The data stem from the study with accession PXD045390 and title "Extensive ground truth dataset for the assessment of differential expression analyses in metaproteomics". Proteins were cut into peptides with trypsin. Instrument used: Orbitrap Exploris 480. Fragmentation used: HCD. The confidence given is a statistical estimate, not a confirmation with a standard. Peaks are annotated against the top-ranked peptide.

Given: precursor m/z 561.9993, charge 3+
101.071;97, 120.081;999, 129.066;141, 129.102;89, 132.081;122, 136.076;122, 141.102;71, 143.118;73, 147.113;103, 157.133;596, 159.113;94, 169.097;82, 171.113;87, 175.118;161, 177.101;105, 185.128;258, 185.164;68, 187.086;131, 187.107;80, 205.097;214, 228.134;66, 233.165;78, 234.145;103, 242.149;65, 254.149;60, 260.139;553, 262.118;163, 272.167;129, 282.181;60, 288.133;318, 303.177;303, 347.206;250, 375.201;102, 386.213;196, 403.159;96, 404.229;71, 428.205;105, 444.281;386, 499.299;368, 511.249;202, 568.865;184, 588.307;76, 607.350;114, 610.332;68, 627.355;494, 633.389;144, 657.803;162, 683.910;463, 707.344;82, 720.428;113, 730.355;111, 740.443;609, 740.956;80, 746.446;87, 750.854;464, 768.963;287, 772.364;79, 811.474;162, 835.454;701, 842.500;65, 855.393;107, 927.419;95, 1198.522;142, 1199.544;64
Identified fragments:
mz,ion
120.081,Imm-F
683.910,y12++
768.963,y14++
205.097,b2
568.865,y10++
175.118,y1
633.389,y11++
187.086,b2-H2O
177.101,a2
101.071,Imm-Q
842.500,parent++
ID: FGLTELRPGQVVLVR (high)
Mods: none; Share of listed intensity explained: 23%; Cleavages seen: 6 of 14; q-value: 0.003; Measured neutral mass: 1682.976 Da; Stretches of unproven order: L6-V14
Looks chimeric with: TWDLYPLSK (2+), giving y1 147.113, y2 234.145, b2 288.133, b3 403.159, y4 444.281, y6 720.428, y7 835.454